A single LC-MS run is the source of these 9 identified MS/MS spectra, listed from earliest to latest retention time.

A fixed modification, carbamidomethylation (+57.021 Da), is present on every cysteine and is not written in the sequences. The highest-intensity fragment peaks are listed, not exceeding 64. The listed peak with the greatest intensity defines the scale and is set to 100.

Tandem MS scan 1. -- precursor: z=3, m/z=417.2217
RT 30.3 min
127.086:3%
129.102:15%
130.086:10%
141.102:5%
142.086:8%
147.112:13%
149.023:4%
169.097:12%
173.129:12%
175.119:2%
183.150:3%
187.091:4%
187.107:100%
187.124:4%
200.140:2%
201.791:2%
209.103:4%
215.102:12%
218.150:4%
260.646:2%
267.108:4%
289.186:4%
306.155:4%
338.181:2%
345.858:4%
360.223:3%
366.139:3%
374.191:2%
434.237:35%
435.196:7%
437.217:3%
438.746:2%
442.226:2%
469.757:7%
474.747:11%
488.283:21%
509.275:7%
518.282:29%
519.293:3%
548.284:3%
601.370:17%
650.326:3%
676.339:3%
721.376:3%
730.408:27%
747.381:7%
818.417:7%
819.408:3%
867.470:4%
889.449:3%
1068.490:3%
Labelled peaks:
| m/z | ion |
|---|---|
| 147.112 | y1 +K |
| 218.150 | y2 +A |
| 289.186 | y3 +A |
| 360.223 | y4 +A |
| 488.283 | y6 +GA |
| 601.370 | y7 +L |
| 730.408 | y8 +E |
| 867.470 | y9 +H |
| 434.237 | y9++ |
| 469.757 | y10++ +A |
| 518.282 | y11++ +P |
| 345.858 | y11+++ |
| 215.102 | b2 +DV |
| 819.408 | b8 |
| 129.102 | y1-H2O |
| 130.086 | y1-NH3 |
| 200.140 | y2-H2O |
| 509.275 | y11-H2O++ |
| 187.107 | a2 |
| 141.102 | int. PA-CO |
| 169.097 | int. PA |
| 209.103 | int. AH |
| 267.108 | int. HE |
| 306.155 | int. PAH |
| 435.196 | int. PAHE |
| 437.217 | int. HELG |
| 548.284 | int. PAHEL |
Sequences that fit: {"DVPAHELGAAAAK": 0.99}
PTMs: none | Matched intensity: 78% | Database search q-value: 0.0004

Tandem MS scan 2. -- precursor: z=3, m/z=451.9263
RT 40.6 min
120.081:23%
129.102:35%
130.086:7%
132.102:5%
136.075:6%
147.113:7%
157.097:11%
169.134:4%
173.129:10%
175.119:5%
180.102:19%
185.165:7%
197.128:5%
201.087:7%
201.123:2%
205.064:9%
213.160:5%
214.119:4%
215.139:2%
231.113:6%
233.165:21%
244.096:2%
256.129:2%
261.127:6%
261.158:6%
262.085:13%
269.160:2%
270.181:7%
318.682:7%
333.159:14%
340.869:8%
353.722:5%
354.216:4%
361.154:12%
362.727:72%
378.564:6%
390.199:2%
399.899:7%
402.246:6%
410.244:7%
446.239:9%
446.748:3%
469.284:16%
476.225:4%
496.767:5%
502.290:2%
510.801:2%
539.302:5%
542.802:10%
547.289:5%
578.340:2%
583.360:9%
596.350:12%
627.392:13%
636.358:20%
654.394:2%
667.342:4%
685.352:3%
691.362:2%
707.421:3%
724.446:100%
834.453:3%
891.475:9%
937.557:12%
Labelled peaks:
| m/z | ion |
|---|---|
| 147.113 | y1 +K |
| 627.392 | y6 |
| 724.446 | y7 +P |
| 362.727 | y7++ |
| 937.557 | y10 +GGV |
| 469.284 | y10++ |
| 542.802 | y11++ +M(ox) |
| 399.899 | y12+++ +L |
| 157.097 | b2 +GV |
| 270.181 | b3 +L |
| 130.086 | y1-NH3 |
| 201.123 | y2-NH3 |
| 707.421 | y7-NH3 |
| 354.216 | y7-NH3++ |
| 510.801 | y11-CH4SO++ |
| 129.102 | a2 |
| 169.134 | int. VP-CO |
| 185.165 | int. VL-CO |
| 197.128 | int. VP |
| 205.064 | int. M(ox)G |
| 213.160 | int. VL |
| 214.119 | int. GGV |
| 261.127 | int. LM(ox) |
| 262.085 | int. M(ox)GG |
| 361.154 | int. M(ox)GGV |
| 578.340 | int. PGVRPA |
Sequences that fit: {"GVLM(ox)GGVPGVRPAK": 0.90}
PTMs: oxidation on M4 | Matched intensity: 58% | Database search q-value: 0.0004

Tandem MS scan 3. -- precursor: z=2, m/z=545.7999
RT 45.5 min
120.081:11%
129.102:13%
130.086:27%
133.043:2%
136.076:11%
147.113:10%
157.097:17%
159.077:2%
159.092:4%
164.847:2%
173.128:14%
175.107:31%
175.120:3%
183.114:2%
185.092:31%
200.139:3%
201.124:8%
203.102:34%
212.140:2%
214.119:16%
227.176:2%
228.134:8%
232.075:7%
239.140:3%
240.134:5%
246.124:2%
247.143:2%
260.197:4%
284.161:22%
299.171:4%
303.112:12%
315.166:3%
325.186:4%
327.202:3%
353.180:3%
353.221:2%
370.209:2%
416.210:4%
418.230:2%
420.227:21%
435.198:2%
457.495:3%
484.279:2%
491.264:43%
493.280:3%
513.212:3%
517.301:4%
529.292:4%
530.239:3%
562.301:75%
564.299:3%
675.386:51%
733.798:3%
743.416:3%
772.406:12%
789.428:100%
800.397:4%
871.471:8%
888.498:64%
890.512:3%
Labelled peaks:
| m/z | ion |
|---|---|
| 147.113 | y1 +K |
| 260.197 | y2 +I |
| 420.227 | y3 +C |
| 491.264 | y4 +A |
| 562.301 | y5 +A |
| 675.386 | y6 +L |
| 789.428 | y7 +N |
| 888.498 | y8 +V |
| 203.102 | b2 +TT |
| 416.210 | b4 +VN |
| 129.102 | y1-H2O |
| 130.086 | y1-NH3 |
| 772.406 | y7-NH3 |
| 871.471 | y8-NH3 |
| 185.092 | b2-H2O |
| 284.161 | b3-H2O |
| 175.107 | a2 |
| 173.128 | int. TV-CO |
| 183.114 | int. TV-H2O |
| 200.139 | int. NL-CO |
| 201.124 | int. TV |
| 214.119 | int. VN |
| 228.134 | int. NL |
| 232.075 | int. AC |
| 299.171 | int. NLA |
| 303.112 | int. AAC |
| 315.166 | int. TVN |
| 327.202 | int. VNL |
| 370.209 | int. NLAA |
| 133.043 | imm C(cam) |
Sequences that fit: {"TTVNLAACIK": 0.99}
PTMs: only the fixed ones | Matched intensity: 84% | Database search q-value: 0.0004

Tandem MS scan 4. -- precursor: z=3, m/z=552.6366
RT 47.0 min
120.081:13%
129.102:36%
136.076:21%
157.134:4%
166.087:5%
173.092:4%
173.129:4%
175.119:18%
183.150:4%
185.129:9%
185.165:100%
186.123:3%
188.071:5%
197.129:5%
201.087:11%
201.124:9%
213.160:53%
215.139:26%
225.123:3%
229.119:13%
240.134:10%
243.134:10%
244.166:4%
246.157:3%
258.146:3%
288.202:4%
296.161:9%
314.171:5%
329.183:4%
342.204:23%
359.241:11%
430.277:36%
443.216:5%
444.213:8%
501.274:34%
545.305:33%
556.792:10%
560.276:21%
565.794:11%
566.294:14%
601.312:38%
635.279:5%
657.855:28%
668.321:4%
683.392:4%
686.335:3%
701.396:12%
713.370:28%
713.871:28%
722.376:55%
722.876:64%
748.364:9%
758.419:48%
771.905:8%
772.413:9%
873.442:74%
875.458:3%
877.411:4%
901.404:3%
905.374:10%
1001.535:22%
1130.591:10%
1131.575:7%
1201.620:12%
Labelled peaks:
| m/z | ion |
|---|---|
| 175.119 | y1 +R |
| 288.202 | y2 +I |
| 359.241 | y3 +A |
| 430.277 | y4 +A |
| 545.305 | y5 +D |
| 701.396 | y7 +GV |
| 758.419 | y8 +G |
| 873.442 | y9 +D |
| 1001.535 | y10 +K |
| 501.274 | y10++ |
| 1130.591 | y11 +E |
| 565.794 | y11++ |
| 1201.620 | y12 +A |
| 601.312 | y12++ |
| 657.855 | y13++ +I |
| 722.376 | y14++ +E |
| 771.905 | y15++ +V |
| 213.160 | b2 +LV |
| 342.204 | b3 +E |
| 683.392 | y7-H2O |
| 556.792 | y11-H2O++ |
| 713.370 | y14-H2O++ |
| 713.871 | y14-NH3++ |
| 185.165 | a2 |
| 157.134 | int. IA-CO |
| 173.092 | int. AE-CO |
| 185.129 | int. IA |
| 201.087 | int. AE |
| 201.124 | int. VE-CO |
| 215.139 | int. EI-CO |
| 225.123 | int. EI-H2O |
| 229.119 | int. VE |
| 240.134 | int. EK-H2O |
| 243.134 | int. EI |
| 258.146 | int. EK |
| 296.161 | int. EIA-H2O |
| 314.171 | int. EIA |
| 329.183 | int. AEK |
| 443.216 | int. EIAE |
| 566.294 | y11++ 13C |
| 722.876 | y14++ 13C |
| 772.413 | y15++ 13C |
Sequences that fit: {"LVEIAEKDGGVDAAIR": 0.99}
PTMs: none | Matched intensity: 84% | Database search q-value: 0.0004

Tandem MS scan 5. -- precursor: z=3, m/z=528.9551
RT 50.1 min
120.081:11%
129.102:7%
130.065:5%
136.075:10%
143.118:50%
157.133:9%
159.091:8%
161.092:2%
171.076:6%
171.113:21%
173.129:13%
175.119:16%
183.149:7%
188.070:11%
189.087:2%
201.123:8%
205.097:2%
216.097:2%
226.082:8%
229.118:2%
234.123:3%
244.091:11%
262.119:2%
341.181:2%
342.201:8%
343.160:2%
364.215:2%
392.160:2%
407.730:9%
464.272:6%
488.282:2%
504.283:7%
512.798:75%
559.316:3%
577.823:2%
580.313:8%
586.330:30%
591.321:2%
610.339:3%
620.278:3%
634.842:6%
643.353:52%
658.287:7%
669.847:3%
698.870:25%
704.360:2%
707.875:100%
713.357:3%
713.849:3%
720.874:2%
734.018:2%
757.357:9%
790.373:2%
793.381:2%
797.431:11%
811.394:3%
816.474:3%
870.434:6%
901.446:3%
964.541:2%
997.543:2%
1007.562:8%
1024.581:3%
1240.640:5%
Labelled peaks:
| m/z | ion |
|---|---|
| 175.119 | y1 +R |
| 364.215 | y6++ |
| 407.730 | y7++ +S |
| 464.272 | y8++ +I |
| 1024.581 | y9 +P |
| 512.798 | y9++ |
| 586.330 | y10++ +F |
| 643.353 | y11++ +N |
| 707.875 | y12++ +E |
| 171.113 | b2 +AV |
| 797.431 | y7-NH3 |
| 1007.562 | y9-NH3 |
| 504.283 | y9-NH3++ |
| 577.823 | y10-NH3++ |
| 634.842 | y11-NH3++ |
| 698.870 | y12-H2O++ |
| 143.118 | a2 |
| 173.129 | int. IS-CO |
| 201.123 | int. IS |
| 216.097 | int. EN-CO |
| 226.082 | int. EN-H2O |
| 229.118 | int. VE |
| 234.123 | int. NF-CO |
| 244.091 | int. EN |
| 262.119 | int. NF |
| 343.160 | int. VEN |
| 120.081 | imm F |
Sequences that fit: {"AVENFPISGRPLER": 0.99}
PTMs: none | Matched intensity: 75% | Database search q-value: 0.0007

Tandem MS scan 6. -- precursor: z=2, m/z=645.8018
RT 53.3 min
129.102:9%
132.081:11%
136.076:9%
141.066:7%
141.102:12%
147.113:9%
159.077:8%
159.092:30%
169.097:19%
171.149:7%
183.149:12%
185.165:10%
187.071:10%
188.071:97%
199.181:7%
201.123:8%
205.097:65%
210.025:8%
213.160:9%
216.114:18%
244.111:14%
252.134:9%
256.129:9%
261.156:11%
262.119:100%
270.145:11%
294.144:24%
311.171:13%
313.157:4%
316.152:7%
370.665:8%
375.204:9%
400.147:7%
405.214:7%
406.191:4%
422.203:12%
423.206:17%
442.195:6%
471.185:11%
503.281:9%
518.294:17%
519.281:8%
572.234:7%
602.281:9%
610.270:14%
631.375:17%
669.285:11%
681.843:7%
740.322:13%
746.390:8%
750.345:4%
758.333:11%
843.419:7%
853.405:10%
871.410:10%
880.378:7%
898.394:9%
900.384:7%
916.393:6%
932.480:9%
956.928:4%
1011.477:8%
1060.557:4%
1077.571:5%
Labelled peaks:
| m/z | ion |
|---|---|
| 147.113 | y1 +K |
| 405.214 | y4 +NGS |
| 518.294 | y5 +L |
| 631.375 | y6 +I |
| 932.480 | y8 +DW |
| 187.071 | b2 +AD |
| 129.102 | y1-H2O |
| 159.077 | a2 |
| 159.092 | imm W |
Sequences that fit: {"ADGDDWILNGSK": 0.90}
PTMs: none | Matched intensity: 13% | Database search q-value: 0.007

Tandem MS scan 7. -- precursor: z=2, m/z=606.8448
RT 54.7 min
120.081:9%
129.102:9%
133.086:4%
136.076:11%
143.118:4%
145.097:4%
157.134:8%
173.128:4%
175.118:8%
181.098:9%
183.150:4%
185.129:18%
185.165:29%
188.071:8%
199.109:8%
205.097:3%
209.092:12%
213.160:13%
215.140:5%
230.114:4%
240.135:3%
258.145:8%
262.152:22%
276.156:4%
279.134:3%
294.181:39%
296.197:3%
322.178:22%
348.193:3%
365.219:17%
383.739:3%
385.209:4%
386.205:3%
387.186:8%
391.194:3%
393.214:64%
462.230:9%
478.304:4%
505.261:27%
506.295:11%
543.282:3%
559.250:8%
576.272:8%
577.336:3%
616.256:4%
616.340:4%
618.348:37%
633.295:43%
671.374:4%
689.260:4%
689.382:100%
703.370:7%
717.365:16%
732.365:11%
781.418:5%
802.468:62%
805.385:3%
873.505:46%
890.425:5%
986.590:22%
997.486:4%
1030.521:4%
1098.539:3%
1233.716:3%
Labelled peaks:
| m/z | ion |
|---|---|
| 276.156 | y2 +EK |
| 505.261 | y4 +TQ |
| 618.348 | y5 +L |
| 689.382 | y6 +A |
| 802.468 | y7 +L |
| 873.505 | y8 +A |
| 986.590 | y9 +I |
| 129.102 | y1-H2O |
| 258.145 | y2-H2O |
| 386.205 | y3-H2O |
| 387.186 | y3-NH3 |
| 671.374 | y6-H2O |
| 209.092 | b2-H2O |
| 322.178 | b3-H2O |
| 393.214 | b4-H2O |
| 506.295 | b5-H2O |
| 577.336 | b6-H2O |
| 199.109 | a2 |
| 157.134 | int. IA-CO |
| 185.129 | int. IA |
| 215.140 | int. LT |
| 230.114 | int. TQ |
Sequences that fit: {"EPIALALTQEK": 0.99}
PTMs: none | Matched intensity: 58% | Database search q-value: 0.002

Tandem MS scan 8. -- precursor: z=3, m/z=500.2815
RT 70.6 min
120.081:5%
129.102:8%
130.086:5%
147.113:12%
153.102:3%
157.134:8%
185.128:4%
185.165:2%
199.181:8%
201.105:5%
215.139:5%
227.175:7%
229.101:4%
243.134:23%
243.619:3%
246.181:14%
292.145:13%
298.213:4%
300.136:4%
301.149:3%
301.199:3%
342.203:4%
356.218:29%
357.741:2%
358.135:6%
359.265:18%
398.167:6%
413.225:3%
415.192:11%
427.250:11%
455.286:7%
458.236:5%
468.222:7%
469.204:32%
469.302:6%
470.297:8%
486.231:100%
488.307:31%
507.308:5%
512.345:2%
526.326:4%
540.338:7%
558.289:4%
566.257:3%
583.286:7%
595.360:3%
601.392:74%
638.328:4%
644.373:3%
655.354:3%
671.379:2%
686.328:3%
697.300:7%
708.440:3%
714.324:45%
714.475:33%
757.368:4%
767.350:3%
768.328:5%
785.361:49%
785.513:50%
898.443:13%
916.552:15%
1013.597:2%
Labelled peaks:
| m/z | ion |
|---|---|
| 147.113 | y1 +K |
| 246.181 | y2 +V |
| 359.265 | y3 +L |
| 488.307 | y4 +E |
| 601.392 | y5 +I |
| 301.199 | y5++ |
| 714.475 | y6 +I |
| 357.741 | y6++ |
| 785.513 | y7 +A |
| 916.552 | y8 +M |
| 1013.597 | y9 +P |
| 507.308 | y9++ |
| 301.149 | b3 +KGD |
| 415.192 | b4 +N |
| 486.231 | b5 +A |
| 243.619 | b5++ |
| 583.286 | b6 +P |
| 292.145 | b6++ |
| 714.324 | b7 +M |
| 785.361 | b8 +A |
| 898.443 | b9 +I |
| 129.102 | y1-H2O |
| 130.086 | y1-NH3 |
| 470.297 | y4-H2O |
| 398.167 | b4-NH3 |
| 468.222 | b5-H2O |
| 469.204 | b5-NH3 |
| 566.257 | b6-NH3 |
| 697.300 | b7-NH3 |
| 767.350 | b8-H2O |
| 768.328 | b8-NH3 |
| 458.236 | a5 |
| 686.328 | a7 |
| 757.368 | a8 |
| 157.134 | int. AI-CO |
| 185.128 | int. AI |
| 199.181 | int. II-CO |
| 201.105 | int. PM-CO |
| 215.139 | int. IE-CO |
| 227.175 | int. II |
| 229.101 | int. PM |
| 243.134 | int. IE |
| 298.213 | int. AII |
| 300.136 | int. APM |
| 342.203 | int. ELV |
| 356.218 | int. IIE |
| 358.135 | int. GDNA |
| 455.286 | int. IELV |
| 469.302 | int. IIEL |
Sequences that fit: {"KGDNAPMAIIELVK": 0.99}
PTMs: none | Matched intensity: 92% | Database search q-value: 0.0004

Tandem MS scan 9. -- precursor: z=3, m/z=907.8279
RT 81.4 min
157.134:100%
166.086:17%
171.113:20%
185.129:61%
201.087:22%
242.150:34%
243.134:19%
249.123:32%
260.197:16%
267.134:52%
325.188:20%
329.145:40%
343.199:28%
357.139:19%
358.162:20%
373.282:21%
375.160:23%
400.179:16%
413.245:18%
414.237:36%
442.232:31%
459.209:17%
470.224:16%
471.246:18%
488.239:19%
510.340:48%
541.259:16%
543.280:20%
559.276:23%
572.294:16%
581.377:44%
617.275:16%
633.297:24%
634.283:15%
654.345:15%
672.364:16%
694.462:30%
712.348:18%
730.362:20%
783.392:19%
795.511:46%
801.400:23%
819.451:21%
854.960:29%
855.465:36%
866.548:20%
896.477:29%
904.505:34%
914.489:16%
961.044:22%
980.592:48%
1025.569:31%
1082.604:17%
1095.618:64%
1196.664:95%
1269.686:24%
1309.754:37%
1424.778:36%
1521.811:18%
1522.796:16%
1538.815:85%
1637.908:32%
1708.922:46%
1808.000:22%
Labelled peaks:
| m/z | ion |
|---|---|
| 260.197 | y2 +LK |
| 373.282 | y3 +L |
| 510.340 | y4 +H |
| 581.377 | y5 +A |
| 694.462 | y6 +L |
| 795.511 | y7 +T |
| 866.548 | y8 +A |
| 980.592 | y9 +N |
| 1095.618 | y10 +D |
| 1196.664 | y11 +T |
| 1309.754 | y12 +L |
| 1424.778 | y13 +D |
| 1538.815 | y14 +N |
| 1637.908 | y15 +V |
| 819.451 | y15++ |
| 1708.922 | y16 +A |
| 854.960 | y16++ |
| 1808.000 | y17 +V |
| 904.505 | y17++ |
| 961.044 | y18++ +I |
| 1025.569 | y19++ +E |
| 185.129 | b2 +AL |
| 242.150 | b3 +G |
| 343.199 | b4 +T |
| 559.276 | b6 +TD |
| 672.364 | b7 +I |
| 801.400 | b8 +E |
| 914.489 | b9 +I |
| 1521.811 | y14-NH3 |
| 325.188 | b4-H2O |
| 541.259 | b6-H2O |
| 654.345 | b7-H2O |
| 783.392 | b8-H2O |
| 896.477 | b9-H2O |
| 157.134 | a2 |
| 171.113 | int. LG |
| 243.134 | int. IE |
| 329.145 | int. VND |
| 358.162 | int. DIE |
| 442.232 | int. VNDL |
| 459.209 | int. TDIE |
| 471.246 | int. DIEI |
| 855.465 | y16++ 13C |
Sequences that fit: {"ALGTTDIEIVAVNDLTDNATLAHLLK": 0.99}
PTMs: none | Matched intensity: 76% | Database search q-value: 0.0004

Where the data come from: Cleaved with trypsin. The fragmentation method was HCD, and the measurements were made on Q Exactive.